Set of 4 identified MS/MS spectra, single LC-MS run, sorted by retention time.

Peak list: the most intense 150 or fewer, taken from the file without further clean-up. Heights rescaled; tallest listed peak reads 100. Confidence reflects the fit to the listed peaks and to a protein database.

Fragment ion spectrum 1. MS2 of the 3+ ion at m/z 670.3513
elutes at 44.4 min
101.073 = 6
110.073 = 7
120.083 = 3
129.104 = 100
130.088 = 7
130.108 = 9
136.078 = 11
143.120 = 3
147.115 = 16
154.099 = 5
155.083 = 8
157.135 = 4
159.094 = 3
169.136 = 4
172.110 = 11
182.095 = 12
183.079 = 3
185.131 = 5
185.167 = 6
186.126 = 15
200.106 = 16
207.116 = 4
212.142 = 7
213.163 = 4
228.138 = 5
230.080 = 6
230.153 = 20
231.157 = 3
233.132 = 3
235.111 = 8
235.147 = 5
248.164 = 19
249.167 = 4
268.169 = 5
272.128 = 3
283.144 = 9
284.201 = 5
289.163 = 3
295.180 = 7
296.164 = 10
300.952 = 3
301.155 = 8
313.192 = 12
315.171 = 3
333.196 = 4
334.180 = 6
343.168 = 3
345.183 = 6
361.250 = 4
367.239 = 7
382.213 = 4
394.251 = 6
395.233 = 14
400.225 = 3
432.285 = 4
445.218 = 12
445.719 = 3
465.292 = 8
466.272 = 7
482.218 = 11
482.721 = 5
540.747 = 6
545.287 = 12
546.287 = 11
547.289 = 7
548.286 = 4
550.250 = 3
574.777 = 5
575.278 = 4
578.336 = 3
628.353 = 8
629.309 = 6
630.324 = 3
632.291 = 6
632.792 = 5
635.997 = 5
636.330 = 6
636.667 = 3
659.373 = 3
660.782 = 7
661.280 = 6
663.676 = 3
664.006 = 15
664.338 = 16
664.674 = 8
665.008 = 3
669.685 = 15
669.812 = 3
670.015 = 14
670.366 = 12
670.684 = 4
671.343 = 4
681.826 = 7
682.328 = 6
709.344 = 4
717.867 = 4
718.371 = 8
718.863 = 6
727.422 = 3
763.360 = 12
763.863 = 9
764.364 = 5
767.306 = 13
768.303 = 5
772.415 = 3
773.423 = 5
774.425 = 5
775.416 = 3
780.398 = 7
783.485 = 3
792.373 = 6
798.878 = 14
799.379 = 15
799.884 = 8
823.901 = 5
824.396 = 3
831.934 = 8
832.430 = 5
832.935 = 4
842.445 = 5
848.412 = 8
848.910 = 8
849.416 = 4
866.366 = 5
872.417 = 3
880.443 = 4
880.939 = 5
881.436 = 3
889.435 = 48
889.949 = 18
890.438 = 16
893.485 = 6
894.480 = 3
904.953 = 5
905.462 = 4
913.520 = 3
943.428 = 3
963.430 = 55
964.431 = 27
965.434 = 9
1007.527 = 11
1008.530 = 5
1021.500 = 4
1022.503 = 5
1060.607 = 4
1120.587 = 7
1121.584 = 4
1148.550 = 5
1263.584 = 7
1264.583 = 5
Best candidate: IVDHISDINLPYTEHSR (highly likely, 90%)
Precursor mass error: +15.2 ppm | Taxon: Carnobacterium maltaromaticum | Order not shown by the fragments: I1-V2, D3-H4, S6-D7, T13-R17
Fragment assignments:
| m/z | ion |
|---|---|
| 110.073 | immonium H |
| 136.078 | immonium Y |
| 185.167 | a2 |
| 213.163 | b2 |
| 233.132 | b4 2+ |
| 445.218 | y7 2+ |
| 445.719 | y7 2+ isotope |
| 578.336 | b5 |
| 629.309 | y5 |
| 780.398 | b7 |
| 792.373 | y6 |
| 889.435 | y7 |
| 890.438 | y7 isotope |
| 893.485 | b8 |
| 1007.527 | b9 |
| 1008.530 | b9 isotope |

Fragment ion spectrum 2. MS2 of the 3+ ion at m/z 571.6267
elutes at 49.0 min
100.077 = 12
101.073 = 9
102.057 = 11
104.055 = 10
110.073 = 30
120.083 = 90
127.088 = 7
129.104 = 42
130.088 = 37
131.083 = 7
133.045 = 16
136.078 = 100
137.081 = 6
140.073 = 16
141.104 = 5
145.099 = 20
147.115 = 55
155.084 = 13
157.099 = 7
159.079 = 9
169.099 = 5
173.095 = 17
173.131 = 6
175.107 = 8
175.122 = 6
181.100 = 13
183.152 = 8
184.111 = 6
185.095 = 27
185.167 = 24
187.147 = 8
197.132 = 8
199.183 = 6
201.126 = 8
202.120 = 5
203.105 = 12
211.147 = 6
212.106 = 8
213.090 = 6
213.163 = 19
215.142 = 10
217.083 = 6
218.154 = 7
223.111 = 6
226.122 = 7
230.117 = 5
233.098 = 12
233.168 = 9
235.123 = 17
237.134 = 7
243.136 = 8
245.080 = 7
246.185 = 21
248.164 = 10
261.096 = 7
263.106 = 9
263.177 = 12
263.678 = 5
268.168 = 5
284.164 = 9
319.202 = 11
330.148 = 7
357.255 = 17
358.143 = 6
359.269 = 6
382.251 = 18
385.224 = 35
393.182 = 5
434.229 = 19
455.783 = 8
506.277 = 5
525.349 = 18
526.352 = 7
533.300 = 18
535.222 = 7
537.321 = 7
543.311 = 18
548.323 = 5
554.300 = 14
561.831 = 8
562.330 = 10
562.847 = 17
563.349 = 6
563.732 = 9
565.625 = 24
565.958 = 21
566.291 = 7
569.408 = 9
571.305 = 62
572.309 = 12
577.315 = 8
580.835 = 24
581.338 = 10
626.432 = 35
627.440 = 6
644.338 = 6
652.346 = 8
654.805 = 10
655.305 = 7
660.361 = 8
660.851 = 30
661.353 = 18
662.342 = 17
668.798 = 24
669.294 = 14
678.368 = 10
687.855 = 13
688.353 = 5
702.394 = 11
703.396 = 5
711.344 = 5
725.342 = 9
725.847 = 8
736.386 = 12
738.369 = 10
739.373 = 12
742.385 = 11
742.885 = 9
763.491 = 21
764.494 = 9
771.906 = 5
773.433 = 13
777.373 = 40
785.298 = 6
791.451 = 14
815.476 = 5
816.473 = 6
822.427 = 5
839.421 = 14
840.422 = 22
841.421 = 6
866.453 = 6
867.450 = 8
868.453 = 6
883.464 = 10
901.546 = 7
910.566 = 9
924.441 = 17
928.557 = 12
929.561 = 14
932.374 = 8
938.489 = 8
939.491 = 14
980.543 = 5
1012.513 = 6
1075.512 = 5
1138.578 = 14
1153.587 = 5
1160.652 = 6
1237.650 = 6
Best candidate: QTYC[Carbamidomethyl]SYFHGPLLVK (almost certain, 99%)
Precursor mass error: +11.1 ppm | Order not shown by the fragments: Q1-T2, P10-L11
Fragment assignments:
| m/z | ion |
|---|---|
| 101.073 | a1 |
| 110.073 | immonium H |
| 120.083 | immonium F |
| 129.104 | y1-H2O |
| 130.088 | y1-NH3 |
| 133.045 | immonium C(cam) |
| 136.078 | immonium Y |
| 137.081 | immonium Y isotope |
| 147.115 | y1 |
| 202.120 | a2 |
| 212.106 | b2-H2O |
| 213.090 | b2-NH3 |
| 230.117 | b2 |
| 246.185 | y2 |
| 268.168 | int GPL |
| 359.269 | y3 |
| 382.251 | y7 2+ |
| 393.182 | b3 |
| 455.783 | y8 2+ |
| 535.222 | b8-H2O 2+ |
| 537.321 | y9 2+ |
| 563.732 | b9-H2O 2+ |
| 565.625 | precursor-H2O 3+ |
| 565.958 | precursor-H2O 3+ isotope |
| 566.291 | precursor-H2O 3+ 2nd isotope |
| 569.408 | y5 |
| 580.835 | y10 2+ |
| 581.338 | y10 2+ isotope |
| 626.432 | y6 |
| 627.440 | y6 isotope |
| 660.851 | y11 2+ |
| 661.353 | y11 2+ isotope |
| 668.798 | b11-H2O 2+ |
| 669.294 | b11-H2O 2+ isotope |
| 725.342 | b12-H2O 2+ |
| 725.847 | b12-H2O 2+ isotope |
| 742.385 | y12 2+ |
| 742.885 | y12 2+ isotope |
| 763.491 | y7 |
| 764.494 | y7 isotope |
| 785.298 | b6-H2O |
| 910.566 | y8 |
| 932.374 | b7-H2O |
| 1160.652 | y10 |
Probable second peptide in the scan: ATAPHVTLFDEVDATK (3+), giving b2 173.095, y2 248.164, y3 319.202, y4 434.229, y5 533.300, b6 577.315, y6 662.342, b7 678.368, y7 777.373, b8 791.451, y8 924.441, y10 1138.578, y11 1237.650

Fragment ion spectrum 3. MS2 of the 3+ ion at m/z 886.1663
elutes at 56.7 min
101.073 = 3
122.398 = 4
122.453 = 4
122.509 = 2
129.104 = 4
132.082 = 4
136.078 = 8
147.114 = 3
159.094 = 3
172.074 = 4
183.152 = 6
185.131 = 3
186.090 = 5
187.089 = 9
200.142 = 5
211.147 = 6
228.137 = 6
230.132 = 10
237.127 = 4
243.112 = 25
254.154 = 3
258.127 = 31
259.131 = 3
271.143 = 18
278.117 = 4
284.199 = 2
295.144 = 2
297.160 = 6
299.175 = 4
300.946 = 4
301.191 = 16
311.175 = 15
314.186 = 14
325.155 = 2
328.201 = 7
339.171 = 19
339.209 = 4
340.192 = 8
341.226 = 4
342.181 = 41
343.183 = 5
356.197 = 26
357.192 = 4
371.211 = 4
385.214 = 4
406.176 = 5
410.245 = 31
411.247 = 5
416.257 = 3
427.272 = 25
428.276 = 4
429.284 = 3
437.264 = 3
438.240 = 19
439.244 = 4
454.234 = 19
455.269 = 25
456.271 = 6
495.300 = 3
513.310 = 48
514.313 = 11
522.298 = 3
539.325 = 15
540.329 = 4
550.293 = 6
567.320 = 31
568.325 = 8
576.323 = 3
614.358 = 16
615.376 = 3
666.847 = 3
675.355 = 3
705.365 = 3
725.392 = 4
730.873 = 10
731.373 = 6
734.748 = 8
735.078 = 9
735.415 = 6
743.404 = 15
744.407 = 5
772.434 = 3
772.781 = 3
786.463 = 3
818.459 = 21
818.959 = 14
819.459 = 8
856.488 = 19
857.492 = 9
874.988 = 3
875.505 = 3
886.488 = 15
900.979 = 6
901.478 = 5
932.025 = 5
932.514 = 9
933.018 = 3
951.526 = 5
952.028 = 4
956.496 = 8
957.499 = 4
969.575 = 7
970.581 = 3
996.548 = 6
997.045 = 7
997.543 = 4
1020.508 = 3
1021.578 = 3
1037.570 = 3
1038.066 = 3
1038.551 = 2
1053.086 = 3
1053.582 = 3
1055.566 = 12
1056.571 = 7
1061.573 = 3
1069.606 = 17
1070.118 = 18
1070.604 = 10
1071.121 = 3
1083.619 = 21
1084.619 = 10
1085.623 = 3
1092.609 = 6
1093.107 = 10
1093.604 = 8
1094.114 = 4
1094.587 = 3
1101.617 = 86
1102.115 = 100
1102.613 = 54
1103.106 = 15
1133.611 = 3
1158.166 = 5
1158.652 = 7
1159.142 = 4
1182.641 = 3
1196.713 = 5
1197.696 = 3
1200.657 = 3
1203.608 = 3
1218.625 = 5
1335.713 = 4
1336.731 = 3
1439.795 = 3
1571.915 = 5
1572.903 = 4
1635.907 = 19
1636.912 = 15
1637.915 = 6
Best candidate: VGNALPLENIPVGTVIHNIEM[Oxidation]KPGK (almost certain, 99%)
Precursor mass error: +13.3 ppm | Taxon: Carnobacterium maltaromaticum | Order not shown by the fragments: V1-N3, P11-V12, G13-V15, I16-H17, M21-K22, P23-G24
Fragment assignments:
| m/z | ion |
|---|---|
| 129.104 | a2 |
| 147.114 | y1 |
| 243.112 | int GNA |
| 254.154 | int PVG |
| 271.143 | b3 |
| 299.175 | int NAL |
| 301.191 | y3 |
| 314.186 | a4 |
| 325.155 | b4-NH3 |
| 340.192 | int PLE |
| 342.181 | b4 |
| 343.183 | b4 isotope |
| 356.197 | int GNAL |
| 427.272 | a5 |
| 428.276 | a5 isotope |
| 437.264 | b5-H2O |
| 438.240 | b5-NH3 |
| 439.244 | b5-NH3 isotope |
| 454.234 | int PLEN |
| 455.269 | b5 |
| 456.271 | b5 isotope |
| 567.320 | int PLENI |
| 568.325 | int PLENI isotope |
| 576.323 | y5 |
| 705.365 | y6 |
| 818.459 | y7 |
| 819.459 | y7 isotope |
| 874.988 | y16 2+ |
| 932.025 | y17 2+ |
| 932.514 | y8 |
| 996.548 | y18 2+ |
| 997.045 | y18 2+ isotope |
| 997.543 | y18 2+ 2nd isotope |
| 1021.578 | b10 |
| 1053.086 | y19 2+ |
| 1053.582 | y19 2+ isotope |
| 1092.609 | y20-H2O 2+ |
| 1093.107 | y20-NH3 2+ |
| 1093.604 | y20-NH3 2+ isotope |
| 1094.114 | y20-NH3 2+ 2nd isotope |
| 1101.617 | y20 2+ |
| 1102.115 | y20 2+ isotope |
| 1102.613 | y20 2+ 2nd isotope |
| 1103.106 | y20 2+ 3rd isotope |
| 1158.166 | y21 2+ |
| 1182.641 | y10 |
| 1200.657 | b12-NH3 |
| 1439.795 | y13 |
| 1571.915 | y15-CH4SO |
| 1635.907 | y15 |
| 1636.912 | y15 isotope |
| 1637.915 | y15 2nd isotope |

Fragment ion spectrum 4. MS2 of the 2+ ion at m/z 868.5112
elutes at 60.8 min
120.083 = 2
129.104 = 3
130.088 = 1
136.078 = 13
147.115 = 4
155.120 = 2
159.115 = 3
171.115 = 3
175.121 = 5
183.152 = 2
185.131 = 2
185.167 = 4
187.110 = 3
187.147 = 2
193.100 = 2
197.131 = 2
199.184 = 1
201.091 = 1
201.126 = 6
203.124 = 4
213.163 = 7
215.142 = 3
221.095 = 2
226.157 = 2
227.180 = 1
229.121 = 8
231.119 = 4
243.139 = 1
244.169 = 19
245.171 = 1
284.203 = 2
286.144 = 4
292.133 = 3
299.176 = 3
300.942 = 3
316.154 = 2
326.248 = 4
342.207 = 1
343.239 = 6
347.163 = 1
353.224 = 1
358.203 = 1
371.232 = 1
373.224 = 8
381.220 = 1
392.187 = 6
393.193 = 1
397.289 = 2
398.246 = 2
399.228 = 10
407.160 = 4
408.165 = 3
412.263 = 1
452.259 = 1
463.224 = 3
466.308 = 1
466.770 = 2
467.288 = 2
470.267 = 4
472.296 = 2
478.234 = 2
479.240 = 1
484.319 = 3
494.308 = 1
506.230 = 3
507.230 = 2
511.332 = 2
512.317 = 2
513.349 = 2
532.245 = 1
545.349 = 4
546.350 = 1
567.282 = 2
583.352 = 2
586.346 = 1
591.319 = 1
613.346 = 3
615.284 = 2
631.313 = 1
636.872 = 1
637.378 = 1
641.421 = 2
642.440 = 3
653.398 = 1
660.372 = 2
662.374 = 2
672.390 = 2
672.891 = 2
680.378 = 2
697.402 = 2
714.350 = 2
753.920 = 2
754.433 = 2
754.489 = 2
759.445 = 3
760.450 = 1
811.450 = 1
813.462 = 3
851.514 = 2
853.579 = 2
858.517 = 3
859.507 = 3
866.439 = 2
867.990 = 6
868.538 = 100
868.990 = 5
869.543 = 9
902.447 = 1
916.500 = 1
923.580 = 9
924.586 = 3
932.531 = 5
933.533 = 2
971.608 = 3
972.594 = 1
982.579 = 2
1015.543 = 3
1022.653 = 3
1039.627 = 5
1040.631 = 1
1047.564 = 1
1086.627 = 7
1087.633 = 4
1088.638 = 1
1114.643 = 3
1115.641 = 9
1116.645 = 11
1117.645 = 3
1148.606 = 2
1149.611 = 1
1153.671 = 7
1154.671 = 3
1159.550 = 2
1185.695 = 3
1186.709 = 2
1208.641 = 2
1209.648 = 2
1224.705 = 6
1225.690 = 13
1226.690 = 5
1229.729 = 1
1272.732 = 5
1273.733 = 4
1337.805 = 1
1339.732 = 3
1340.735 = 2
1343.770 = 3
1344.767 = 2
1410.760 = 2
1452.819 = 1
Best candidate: LGLDLANGEVLQAVVPK (almost certain, 99%)
Precursor mass error: +11.4 ppm | Taxon: Carnobacterium maltaromaticum | Order not shown by the fragments: L1-G2, G8-V10, L11-Q12, A13-V14
Fragment assignments:
| m/z | ion |
|---|---|
| 129.104 | y1-H2O |
| 130.088 | y1-NH3 |
| 147.115 | y1 |
| 171.115 | b2 |
| 226.157 | y2-H2O |
| 244.169 | y2 |
| 245.171 | y2 isotope |
| 284.203 | b3 |
| 286.144 | int GLD |
| 299.176 | int LAN |
| 342.207 | int LDL |
| 343.239 | y3 |
| 371.232 | a4 |
| 381.220 | b4-H2O |
| 398.246 | int QAVV |
| 399.228 | b4 |
| 412.263 | int VLQA |
| 470.267 | int EVLQ |
| 484.319 | a5 |
| 494.308 | b5-H2O |
| 512.317 | b5 |
| 513.349 | y5 |
| 583.352 | b6 |
| 680.378 | b7-NH3 |
| 697.402 | b7 |
| 754.489 | y7 |
| 859.507 | precursor-H2O 2+ |
| 866.439 | b9-NH3 |
| 1039.627 | y10 |
| 1040.631 | y10 isotope |
| 1153.671 | y11 |
| 1154.671 | y11 isotope |
| 1224.705 | y12 |
| 1337.805 | y13 |
| 1452.819 | y14 |
Probable second peptide in the scan: YQDVIPEIIPNYLR (2+), giving y1 175.121, b2 292.133, b3 407.160, b4 506.230, y5 662.374, y9 1114.643

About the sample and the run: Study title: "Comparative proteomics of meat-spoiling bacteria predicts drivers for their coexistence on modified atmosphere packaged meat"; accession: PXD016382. Experimental condition: material: bacterial cells; medium: meat simulation medium; time: exponential growth phase. The sample was digested using trypsin. Mass spectrometer: Q Exactive HF-X. Fragmentation method: HCD.